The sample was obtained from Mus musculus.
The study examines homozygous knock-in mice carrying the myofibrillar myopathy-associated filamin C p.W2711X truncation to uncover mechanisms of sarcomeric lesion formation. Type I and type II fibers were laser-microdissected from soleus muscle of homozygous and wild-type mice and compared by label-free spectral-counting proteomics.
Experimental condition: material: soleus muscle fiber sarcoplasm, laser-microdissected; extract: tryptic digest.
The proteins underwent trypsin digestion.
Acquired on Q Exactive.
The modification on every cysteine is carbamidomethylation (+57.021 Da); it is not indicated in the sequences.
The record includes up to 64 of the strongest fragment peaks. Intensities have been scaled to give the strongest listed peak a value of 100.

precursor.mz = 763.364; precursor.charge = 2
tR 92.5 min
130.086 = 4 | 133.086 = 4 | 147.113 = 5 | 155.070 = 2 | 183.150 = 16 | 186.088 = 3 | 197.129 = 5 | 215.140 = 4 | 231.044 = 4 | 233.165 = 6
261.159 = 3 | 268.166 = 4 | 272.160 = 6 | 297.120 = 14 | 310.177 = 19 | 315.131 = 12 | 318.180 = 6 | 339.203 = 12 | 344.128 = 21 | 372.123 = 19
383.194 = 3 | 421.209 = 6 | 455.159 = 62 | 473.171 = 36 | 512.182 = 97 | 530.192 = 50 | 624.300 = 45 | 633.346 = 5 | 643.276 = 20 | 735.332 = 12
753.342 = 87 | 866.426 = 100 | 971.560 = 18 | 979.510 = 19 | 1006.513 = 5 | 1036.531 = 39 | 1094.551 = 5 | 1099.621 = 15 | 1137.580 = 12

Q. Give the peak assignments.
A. y1 +K = 147.11, y2 +Y = 310.18, y5 +GQE = 624.30, y6 +E = 753.34, y7 +I = 866.43, y8 +L = 979.51, y9 +G = 1036.53, y10 +T = 1137.58, y1-NH3 = 130.09, y3-H2O = 421.21, y6-H2O = 735.33, internal GQ = 186.09, internal IT-H2O = 197.13, internal IT = 215.14, internal ITG = 272.16, internal EGQ-H2O = 297.12, internal EGQ = 315.13

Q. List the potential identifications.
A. CDITGLIEGQEYK 99%